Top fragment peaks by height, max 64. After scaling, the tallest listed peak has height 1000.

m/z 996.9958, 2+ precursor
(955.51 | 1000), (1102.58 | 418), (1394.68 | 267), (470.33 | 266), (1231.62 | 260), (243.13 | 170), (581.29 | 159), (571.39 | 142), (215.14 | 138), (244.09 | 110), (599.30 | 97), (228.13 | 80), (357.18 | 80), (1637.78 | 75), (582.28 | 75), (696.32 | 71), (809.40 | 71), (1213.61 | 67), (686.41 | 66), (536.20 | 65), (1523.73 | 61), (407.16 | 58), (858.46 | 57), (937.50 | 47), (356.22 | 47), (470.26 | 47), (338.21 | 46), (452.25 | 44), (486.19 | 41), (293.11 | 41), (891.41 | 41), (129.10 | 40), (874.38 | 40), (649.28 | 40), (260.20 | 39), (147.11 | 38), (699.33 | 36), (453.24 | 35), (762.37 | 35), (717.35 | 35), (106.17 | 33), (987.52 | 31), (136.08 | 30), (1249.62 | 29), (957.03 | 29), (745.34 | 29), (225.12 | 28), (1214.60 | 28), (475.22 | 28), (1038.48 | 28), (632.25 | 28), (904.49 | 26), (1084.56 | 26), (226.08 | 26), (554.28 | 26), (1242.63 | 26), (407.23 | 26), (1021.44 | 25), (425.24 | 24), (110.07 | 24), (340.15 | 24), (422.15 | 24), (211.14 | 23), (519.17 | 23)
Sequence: ELLNEYEFPGDDTPIIK
Match probability: 99%
PTMs: none | Chemical formula: C91H137N19O31 | Calculated monoisotopic mass: 1991.9728 Da | Precursor mass error: +2.1 ppm | Bonds covered: 13 of 16 | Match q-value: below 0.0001 | Source protein: Elongation factor Tu (tuf, B2UQY9) | Protein positions: 156-172 | Protein's organism: Akkermansia muciniphila | Neutral mass: 1991.977 Da | Stretches of unproven order: E1-L2, G10-D11, P14-I15
Fragment annotation:
147.11	y1
260.20	y2
470.33	y4
571.39	y5
686.41	y6
858.46	y8
955.51	y9
1102.58	y10
1231.62	y11
1394.68	y12
1523.73	y13
1637.78	y14
243.13	b2
356.22	b3
470.26	b4
599.30	b5
762.37	b6
891.41	b7
1038.48	b8
129.10	y1-H2O
937.50	y9-H2O
1084.56	y10-H2O
1213.61	y11-H2O
1214.60	y11-NH3
225.12	b2-H2O
338.21	b3-H2O
452.25	b4-H2O
453.24	b4-NH3
581.29	b5-H2O
582.28	b5-NH3
745.34	b6-NH3
874.38	b7-NH3
215.14	a2
211.14	internal PI
226.08	internal NE-H2O
228.13	internal LN
244.09	internal NE
293.11	internal EY
357.18	internal LNE
407.16	internal NEY
422.15	internal EYE
536.20	internal NEYE
136.08	Y immonium

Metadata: The specimen is from Akkermansia muciniphila ATCC BAA-835. Sample conditions: strain: MucT (ATCC BAA-835); material: cells; medium: basal medium; treatment: vehicle control; time: 12 h. Protease used: trypsin. The peptide ions were fragmented by HCD; the mass spectrometer was Orbitrap Exploris 480.